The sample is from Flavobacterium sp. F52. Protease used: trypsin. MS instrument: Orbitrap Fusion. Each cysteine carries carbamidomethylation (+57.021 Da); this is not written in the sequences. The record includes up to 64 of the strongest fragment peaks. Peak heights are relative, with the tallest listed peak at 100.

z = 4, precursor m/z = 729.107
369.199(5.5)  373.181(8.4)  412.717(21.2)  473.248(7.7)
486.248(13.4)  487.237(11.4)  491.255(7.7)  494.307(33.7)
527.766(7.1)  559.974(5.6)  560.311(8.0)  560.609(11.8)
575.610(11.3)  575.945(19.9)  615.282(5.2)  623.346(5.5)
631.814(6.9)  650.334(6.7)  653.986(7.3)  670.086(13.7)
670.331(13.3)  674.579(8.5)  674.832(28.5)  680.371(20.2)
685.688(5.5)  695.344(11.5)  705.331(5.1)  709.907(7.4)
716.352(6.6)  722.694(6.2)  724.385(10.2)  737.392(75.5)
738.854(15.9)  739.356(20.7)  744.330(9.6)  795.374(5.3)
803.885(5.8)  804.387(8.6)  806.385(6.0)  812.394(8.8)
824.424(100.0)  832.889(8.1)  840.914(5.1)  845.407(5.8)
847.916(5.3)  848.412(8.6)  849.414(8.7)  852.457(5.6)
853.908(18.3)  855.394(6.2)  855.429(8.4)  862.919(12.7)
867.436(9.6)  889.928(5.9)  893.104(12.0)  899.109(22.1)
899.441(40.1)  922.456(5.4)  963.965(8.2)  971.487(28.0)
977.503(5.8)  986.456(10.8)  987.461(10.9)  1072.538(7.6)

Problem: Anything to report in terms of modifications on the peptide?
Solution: None.

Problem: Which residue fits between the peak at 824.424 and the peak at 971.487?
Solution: The distance between the peaks is 147.063, which fits the residue mass of phenylalanine (F), 147.068.

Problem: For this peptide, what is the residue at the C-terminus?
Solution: Lysine, symbol K.

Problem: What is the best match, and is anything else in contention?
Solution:
- FAPFQNQEEIKFQSFTFSGGEPHIK (prob. 99%)

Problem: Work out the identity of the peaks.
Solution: 494.307 y4, 623.346 y5 +E, 680.371 y6 +G, 737.392 y7 +G, 369.199 y7(2+), 824.424 y8 +S, 412.717 y8(2+), 971.487 y9 +F, 486.248 y9(2+), 1072.538 y10 +T, 855.429 y15(2+), 899.109 y23(3+), 674.579 y23(4+), 705.331 b6, 804.387 b13(2+), 847.916 b14(2+) +S, 527.766 y10-H2O(2+), 615.282 int PFQNQ, 744.330 int PFQNQE, 848.412 b14(2+) isotope, 899.441 y23(3+) isotope